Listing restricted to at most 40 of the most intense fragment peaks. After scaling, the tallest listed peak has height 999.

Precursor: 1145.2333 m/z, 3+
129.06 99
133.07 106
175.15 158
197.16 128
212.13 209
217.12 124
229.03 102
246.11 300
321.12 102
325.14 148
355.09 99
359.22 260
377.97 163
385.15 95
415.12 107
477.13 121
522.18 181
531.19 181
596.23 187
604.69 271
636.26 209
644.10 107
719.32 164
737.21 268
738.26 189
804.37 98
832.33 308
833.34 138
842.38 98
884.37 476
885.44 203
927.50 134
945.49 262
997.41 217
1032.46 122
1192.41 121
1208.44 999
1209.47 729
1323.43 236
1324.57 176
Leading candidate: KTTSLSTLLSC[Carbamidomethyl]IC[Carbamidomethyl]C[Carbamidomethyl]GVSELDPNLFTNYLAR, probability 0.99
Modified residues: carbamidomethylation on C11, carbamidomethylation on C13 and carbamidomethylation on C14 | Elemental formula: C147H241N39O49S3 | Monoisotopic mass: 3432.6727 Da | Error: +1.5 ppm | Share of listed intensity explained: 79% | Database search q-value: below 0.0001 | Protein match: Uncharacterized protein (SPN3US_0177, G5DES0) | Protein positions: 55-84 | Organism: Salmonella phage | Observed mass: 3432.678 Da | Stretches of unproven order: K1-L5, S6-T7, C11-G15, V16-L19, P21-N22
Fragment matches: 1208.44 y10 | 1209.47 y10 13C | 884.37 y7 | 832.33 b8 | 246.11 y2 | 604.69 y10++ | 737.21 y6 | 945.49 b9 | 359.22 y3 | 1323.43 y11 | 997.41 y8 | 212.13 b2-H2O | 636.26 y5 | 885.44 y7 13C | 522.18 y4 | 531.19 b5 | 1324.57 y11 13C | 719.32 b7 | 175.15 y1 | 833.34 b8 13C | 927.50 b9-H2O | 1032.46 b10 | 1192.41 b11 or y20-H2O++ | 229.03 y2-NH3 | 804.37 a8 or b14-H2O++ | 842.38 b15++

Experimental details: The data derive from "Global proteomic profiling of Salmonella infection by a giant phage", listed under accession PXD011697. The sample analysed here came from Salmonella phage SPN3US. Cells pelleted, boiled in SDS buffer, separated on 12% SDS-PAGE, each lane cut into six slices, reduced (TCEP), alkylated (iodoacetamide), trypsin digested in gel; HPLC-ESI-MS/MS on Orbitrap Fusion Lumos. Conditions of this sample: material: cells; medium: M9CA medium with glucose. The digesting enzyme was trypsin. MS used: Orbitrap Fusion Lumos. MS2 resolution: low (0.5 m/z tolerance).